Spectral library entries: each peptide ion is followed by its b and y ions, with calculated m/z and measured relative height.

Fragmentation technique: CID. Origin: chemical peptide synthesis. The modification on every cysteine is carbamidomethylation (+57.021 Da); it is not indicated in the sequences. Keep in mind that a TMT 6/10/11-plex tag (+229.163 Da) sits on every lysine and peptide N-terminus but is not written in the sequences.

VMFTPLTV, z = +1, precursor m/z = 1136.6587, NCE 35
- 708.395  999 (b4)
- 1019.580  380 (b7)
- 607.348  370 (b3)
- 918.532  270 (b6)
- 460.279  180 (b2)
- 329.239  40 (b1)
- 429.271  30 (y4)
- 808.427  10 (y7)

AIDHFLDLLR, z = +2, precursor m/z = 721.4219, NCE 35
- 913.525  999 (y7)
- 529.318  979 (b3)
- 521.282  549 (b7++)
- 1041.557  470 (b7)
- 401.287  410 (y3)
- 301.207  120 (b1)
- 1028.552  120 (y8)
- 666.377  110 (b4)
- 414.291  100 (b2)
- 1141.636  100 (y9)
- 1267.725  100 (b9)
- 577.824  80 (b8++)
- 407.226  70 (b5++)
- 776.466  70 (y6)
- 813.446  60 (b5)
- 1154.641  60 (b8)
- 926.530  50 (b6)
- 516.314  40 (y4)
- 629.398  40 (y5)
- 457.266  30 (y7++)
- 463.768  30 (b6++)
- 634.366  30 (b9++)
- 288.203  10 (y2)
- 571.322  10 (y9++)

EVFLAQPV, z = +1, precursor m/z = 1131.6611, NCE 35
- 917.529  999 (b6)
- 789.471  240 (b5)
- 1014.582  160 (b7)
- 718.434  130 (b4)
- 605.350  80 (b3)
- 458.281  40 (b2)
- 359.213  10 (b1)

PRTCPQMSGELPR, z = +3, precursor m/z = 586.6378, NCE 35
- 687.329  999 (b10++)
- 485.261  340 (b6++)
- 744.402  310 (b4)
- 658.352  300 (y6)
- 571.320  280 (y5)
- 385.256  270 (y3)
- 550.781  230 (b7++)
- 789.392  230 (y7)
- 792.397  140 (b12++)
- 622.807  90 (b9++)
- 1014.504  90 (y9)
- 272.172  60 (y2)
- 327.223  50 (b1)
- 372.705  50 (b4++)
- 507.755  50 (y9++)
- 514.298  50 (y4)
- 716.345  50 (y12++)
- 175.119  40 (y1)
- 483.324  40 (b2)
- 421.231  30 (b5++)
- 594.297  30 (b8++)
- 969.514  30 (b6)
- 917.451  20 (y8)
- 1174.534  20 (y10)
- 242.166  10 (b2++)
- 292.690  10 (b3++)
- 395.200  10 (y7++)
- 459.229  10 (y8++)
- 1373.650  10 (b10)

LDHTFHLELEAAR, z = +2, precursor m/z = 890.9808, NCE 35
- 1323.680  999 (y11)
- 458.281  919 (b2)
- 938.505  270 (y8)
- 1085.574  270 (y9)
- 559.320  250 (y5)
- 1186.621  250 (y10)
- 611.825  200 (b8++)
- 768.406  180 (b11++)
- 1438.707  180 (y12)
- 1222.642  170 (b8)
- 732.888  160 (b10++)
- 801.446  150 (y7)
- 980.515  140 (b6)
- 343.254  130 (b1)
- 595.340  130 (b3)
- 843.456  130 (b5)
- 688.362  120 (y6)
- 668.367  110 (b9++)
- 317.193  100 (y3)
- 696.388  100 (b4)
- 1093.599  100 (b7)
- 1464.768  100 (b10)
- 1606.843  100 (b12)
- 803.925  90 (b12++)
- 490.761  70 (b6++)
- 547.303  50 (b7++)
- 662.344  50 (y11++)
- 719.857  40 (y12++)
- 1335.726  40 (b9)
- 446.236  30 (y4)
- 1535.806  30 (b11)
- 543.291  20 (y9++)
- 344.685  10 (y6++)

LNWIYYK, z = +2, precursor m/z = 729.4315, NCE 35
- 702.402  999 (y3)
- 643.377  639 (b3)
- 1115.609  599 (y6)
- 756.461  569 (b4)
- 815.486  559 (y4)
- 539.339  470 (y2)
- 457.297  440 (b2)
- 1001.566  340 (y5)
- 376.276  330 (y1)
- 919.524  320 (b5)
- 343.254  290 (b1)
- 1082.587  190 (b6)

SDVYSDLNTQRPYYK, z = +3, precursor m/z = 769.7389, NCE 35
- 706.398  999 (y9++)
- 896.420  370 (b6)
- 938.494  300 (y13++)
- 799.455  210 (y4)
- 432.229  160 (b2)
- 754.881  130 (b11++)
- 376.276  100 (y1)
- 888.960  100 (y12++)
- 531.298  50 (b3)
- 694.361  50 (b4)
- 539.339  40 (y2)
- 592.835  40 (y7++)
- 807.428  40 (y11++)
- 966.470  40 (b14++)
- 996.007  40 (y14++)
- 1009.504  40 (b7)
- 649.856  30 (y8++)
- 400.231  20 (y4++)
- 542.311  20 (y6++)
- 763.912  20 (y10++)
- 781.393  20 (b5)
- 1123.547  20 (b8)
- 317.202  10 (b1)
- 478.282  10 (y5++)
- 955.556  10 (y5)
- 1224.595  10 (b9)

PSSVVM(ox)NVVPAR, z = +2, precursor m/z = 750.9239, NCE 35
- 1158.639  999 (b9)
- 343.209  719 (y3)
- 600.355  500 (b4)
- 699.424  480 (b5)
- 1059.571  310 (b8)
- 501.287  290 (b3)
- 442.277  260 (y4)
- 655.389  260 (y6)
- 901.492  260 (y8)
- 1326.729  210 (b11)
- 802.424  190 (y7)
- 960.502  160 (b7)
- 1000.561  150 (y9)
- 414.255  140 (b2)
- 1087.593  120 (y10)
- 541.346  110 (y5)
- 1174.625  100 (y11)
- 846.459  90 (b6)
- 246.156  30 (y2)
- 327.223  30 (b1)
- 1255.692  30 (b10)
- 328.198  10 (y6++)
- 401.716  10 (y7++)
- 451.250  10 (y8++)
- 544.300  10 (y10++)
- 587.816  10 (y11++)

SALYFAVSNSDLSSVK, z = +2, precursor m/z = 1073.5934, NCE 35
- 1165.626  999 (y9)
- 882.492  819 (b6)
- 664.387  589 (b4)
- 981.561  589 (b7)
- 811.455  559 (b5)
- 762.492  490 (y5)
- 1335.732  480 (y11)
- 1264.695  460 (y10)
- 501.323  430 (b3)
- 1482.800  390 (y12)
- 1384.695  370 (b11)
- 1645.864  220 (y13)
- 1078.594  180 (y8)
- 649.408  170 (y4)
- 964.551  170 (y7)
- 562.376  140 (y3)
- 388.239  130 (b2)
- 475.344  100 (y2)
- 877.519  100 (y6)
- 1497.779  100 (b12)
- 1182.636  80 (b9)
- 1584.811  70 (b13)
- 1758.948  70 (y14)
- 1269.668  60 (b10)
- 1770.911  50 (b15)
- 1829.985  40 (y15)
- 317.202  30 (b1)
- 1671.843  30 (b14)
- 668.370  10 (y11++)
- 1068.593  10 (b8)

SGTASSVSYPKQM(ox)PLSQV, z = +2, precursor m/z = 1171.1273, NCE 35
- 1048.559  999 (b16++)
- 1272.718  906 (y9)
- 1069.536  759 (b9)
- 1112.588  611 (b17++)
- 899.974  426 (b13++)
- 1005.043  426 (b15++)
- 819.441  407 (b7)
- 906.473  407 (b8)
- 1522.814  370 (y11)
- 1523.847  278 (b11)
- 1651.906  240 (b12)
- 720.373  222 (b6)
- 1798.941  222 (b13)
- 826.456  204 (b12++)
- 1435.782  204 (y10)
- 543.314  148 (y5)
- 633.341  111 (b5)
- 546.308  92 (b4)
- 1621.882  92 (y12)
- 475.271  74 (b3)
- 1708.914  74 (y13)
- 1795.946  74 (y14)
- 762.427  55 (b11++)
- 984.519  55 (y16++)
- 690.349  37 (y6)
- 818.408  37 (y7)
- 854.961  37 (y13++)
- 898.477  37 (y14++)
- 948.500  37 (b14++)
- 1013.030  37 (y17++)
- 1866.983  37 (y15)
- 446.261  19 (y4)
- 811.445  19 (y12++)
- 1968.031  19 (y16)

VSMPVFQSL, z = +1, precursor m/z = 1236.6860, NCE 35
- 1018.559  999 (b7)
- 547.311  589 (b3)
- 743.432  589 (b5)
- 890.501  589 (b6)
- 1105.591  509 (b8)
- 690.382  350 (y6)
- 416.271  210 (b2)
- 644.364  120 (b4)
- 821.423  70 (y7)
- 908.455  50 (y8)
- 494.261  20 (y4)

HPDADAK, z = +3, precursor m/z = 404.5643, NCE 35
- 383.190  999 (b5++)
- 423.232  879 (y6++)
- 367.229  719 (b1)
- 290.158  609 (b3++)
- 325.677  480 (b4++)
- 447.313  460 (y2)
- 376.276  450 (y1)
- 562.340  290 (y3)
- 633.377  240 (y4)
- 374.706  200 (y5++)
- 418.709  140 (b6++)
- 579.309  40 (b3)
- 748.404  40 (y5)
- 650.346  30 (b4)
- 224.160  20 (y2++)
- 281.674  20 (y3++)
- 232.645  10 (b2++)
- 317.192  10 (y4++)
- 765.373  10 (b5)

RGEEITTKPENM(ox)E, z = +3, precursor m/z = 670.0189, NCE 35
- 687.411  999 (b8++)
- 572.335  290 (b3)
- 635.234  290 (y5)
- 800.459  170 (b10++)
- 857.480  170 (b11++)
- 351.193  110 (b4++)
- 458.258  90 (b6++)
- 286.671  60 (b3++)
- 409.139  50 (y3)
- 407.735  40 (b5++)
- 508.782  30 (b7++)
- 701.378  30 (b4)
- 814.462  30 (b5)
- 386.271  20 (b1)
- 930.998  20 (b12++)
- 992.492  20 (y6)
- 1016.557  20 (b7)
- 295.096  10 (y2)
- 496.750  10 (y6++)
- 654.339  10 (y9++)
- 735.938  10 (b9++)
- 915.510  10 (b6)
- 1093.540  10 (y7)
- 1194.587  10 (y8)

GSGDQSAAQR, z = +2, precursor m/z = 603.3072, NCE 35
- 546.272  999 (b4)
- 660.342  759 (y6)
- 832.400  180 (b7)
- 903.437  140 (b8)
- 1031.495  140 (b9)
- 761.363  100 (b6)
- 674.331  70 (b5)
- 374.224  50 (b2)
- 919.423  50 (y9)
- 445.252  40 (y4)
- 532.284  40 (y5)
- 287.192  30 (b1)
- 431.245  30 (b3)
- 775.369  30 (y7)
- 175.119  20 (y1)
- 303.178  10 (y2)